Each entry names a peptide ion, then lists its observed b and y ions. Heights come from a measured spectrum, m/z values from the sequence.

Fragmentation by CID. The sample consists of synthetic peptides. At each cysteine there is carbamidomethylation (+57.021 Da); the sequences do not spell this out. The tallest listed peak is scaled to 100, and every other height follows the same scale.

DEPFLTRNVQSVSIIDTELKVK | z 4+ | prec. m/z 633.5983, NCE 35
(1459.837,1) [y13]
(1331.778,1) [y12]
(1244.746,1) [y11]
(1208.676,1) [y21(2+)]
(1200.601,1) [b10]
(1145.678,1) [y10]
(1143.602,1) [b20(2+)]
(1095.628,1) [y19(2+)]
(1079.555,1) [b19(2+)]
(1072.542,1) [b9]
(1058.646,2) [y9]
(973.474,4) [b8]
(965.552,2) [y17(2+)]
(958.492,2) [b17(2+)]
(945.562,2) [y8]
(859.431,2) [b7]
(850.454,7) [b15(2+)]
(836.978,24) [y15(2+)]
(832.477,11) [y7]
(806.120,8) [y21(3+)]
(793.912,7) [b14(2+)]
(779.956,15) [y14(2+)]
(762.737,6) [b20(3+)]
(737.370,10) [b13(2+)]
(730.755,100) [y19(3+)]
(730.422,100) [y13(2+)]
(717.451,6) [y6]
(703.330,9) [b6]
(693.854,10) [b12(2+)]
(681.732,36) [y18(3+)]
(666.393,11) [y12(2+)]
(644.320,40) [b11(2+)]
(644.037,40) [y17(3+)]
(622.877,18) [y11(2+)]
(616.403,66) [y5]
(610.355,23) [y16(3+)]
(602.282,18) [b5]
(558.321,10) [y15(3+)]
(536.775,12) [b9(2+)]
(520.307,7) [y14(3+)]
(489.198,3) [b4]
(487.360,12) [y4]
(487.284,12) [y13(3+)]
(487.241,12) [b8(2+)]
(473.284,6) [y8(2+)]
(444.598,5) [y12(3+)]
(430.219,6) [b7(2+)]
(416.742,2) [y7(2+)]
(382.564,2) [y10(3+)]
(374.276,3) [y3]
(359.229,1) [y6(2+)]
(342.130,5) [b3]
(315.859,2) [y8(3+)]
(308.705,2) [y5(2+)]
(278.164,1) [y7(3+)]
(246.181,5) [y2]
(245.077,31) [b2]
(244.184,11) [y4(2+)]
(239.822,2) [y6(3+)]
(206.139,1) [y5(3+)]

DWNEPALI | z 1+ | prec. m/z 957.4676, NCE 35
(842.441,7) [y7]
(826.373,100) [b7]
(713.289,22) [b6]
(656.361,9) [y6]
(642.252,2) [b5]
(545.199,9) [b4]
(542.318,6) [y5]
(416.156,1) [b3]
(413.276,55) [y4]
(316.223,1) [y3]
(302.114,1) [b2]

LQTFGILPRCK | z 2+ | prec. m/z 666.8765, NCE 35
(1219.662,1) [y10]
(1186.640,12) [b10]
(1091.603,55) [y9]
(1026.609,4) [b9]
(990.555,36) [y8]
(870.508,1) [b8]
(843.487,60) [y7]
(786.465,16) [y6]
(773.456,8) [b7]
(673.381,45) [y5]
(660.372,1) [b6]
(610.334,13) [y10(2+)]
(593.824,4) [b10(2+)]
(560.297,100) [y4]
(547.287,21) [b5]
(546.305,45) [y9(2+)]
(495.781,9) [y8(2+)]
(490.266,2) [b4]
(463.245,5) [y3]
(422.247,6) [y7(2+)]
(393.736,1) [y6(2+)]
(343.198,8) [b3]
(337.194,3) [y5(2+)]
(307.143,4) [y2]
(242.150,14) [b2]

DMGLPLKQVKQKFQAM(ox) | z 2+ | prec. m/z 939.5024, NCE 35
(896.466,19) [y7]
(883.471,37) [b8]
(881.989,100) [y15(2+)]
(856.979,78) [b15(2+)]
(821.461,47) [b14(2+)]
(816.469,15) [y14(2+)]
(787.958,6) [y13(2+)]
(768.371,10) [y6]
(757.432,8) [b13(2+)]
(755.412,5) [b7]
(731.416,37) [y12(2+)]
(683.897,3) [b12(2+)]
(682.890,2) [y11(2+)]
(640.312,17) [y5]
(627.317,4) [b6]
(626.348,6) [y10(2+)]
(562.300,1) [y9(2+)]
(514.233,4) [b5]
(512.217,8) [y4]
(498.271,1) [y8(2+)]
(442.239,1) [b8(2+)]
(417.180,3) [b4]
(365.149,2) [y3]
(304.096,11) [b3]

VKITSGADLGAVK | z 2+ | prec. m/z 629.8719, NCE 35
(1159.668,1) [y12]
(1112.631,11) [b12]
(1031.573,100) [y11]
(1013.563,9) [b11]
(942.525,2) [b10]
(918.489,91) [y10]
(885.504,4) [b9]
(817.441,31) [y9]
(772.420,27) [b8]
(730.409,29) [y8]
(673.388,6) [y7]
(657.393,3) [b7]
(602.351,29) [y6]
(586.356,15) [b6]
(580.338,27) [y12(2+)]
(529.334,17) [b5]
(516.290,9) [y11(2+)]
(487.324,51) [y5]
(443.256,6) [b9(2+)]
(442.302,14) [b4]
(409.224,2) [y9(2+)]
(374.240,6) [y4]
(341.255,20) [b3]
(337.198,1) [y7(2+)]
(329.200,3) [b7(2+)]
(317.218,4) [y3]
(246.181,6) [y2]
(228.171,19) [b2]

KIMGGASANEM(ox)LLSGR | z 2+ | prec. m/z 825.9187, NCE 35
(1522.735,4) [y15]
(1476.719,7) [b15]
(1419.697,2) [b14]
(1409.651,10) [y14]
(1332.665,2) [b13]
(1278.611,10) [y13]
(1221.589,3) [y12]
(1219.581,2) [b12]
(1164.568,5) [y11]
(1106.497,2) [b11]
(1093.531,12) [y10]
(1006.499,9) [y9]
(959.461,3) [b10]
(935.461,6) [y8]
(830.419,1) [b9]
(821.419,1) [y7]
(761.871,18) [y15(2+)]
(738.863,3) [b15(2+)]
(716.376,3) [b8]
(710.352,3) [b14(2+)]
(705.329,6) [y14(2+)]
(692.376,7) [y6]
(645.339,2) [b7]
(639.809,100) [y13(2+)]
(611.298,7) [y12(2+)]
(558.307,5) [b6]
(547.269,1) [y10(2+)]
(545.341,4) [y5]
(487.270,1) [b5]
(480.234,1) [b10(2+)]
(468.234,2) [y8(2+)]
(432.257,3) [y4]
(430.248,1) [b4]
(373.227,2) [b3]
(319.172,5) [y3]
(242.186,1) [b2]
(232.140,1) [y2]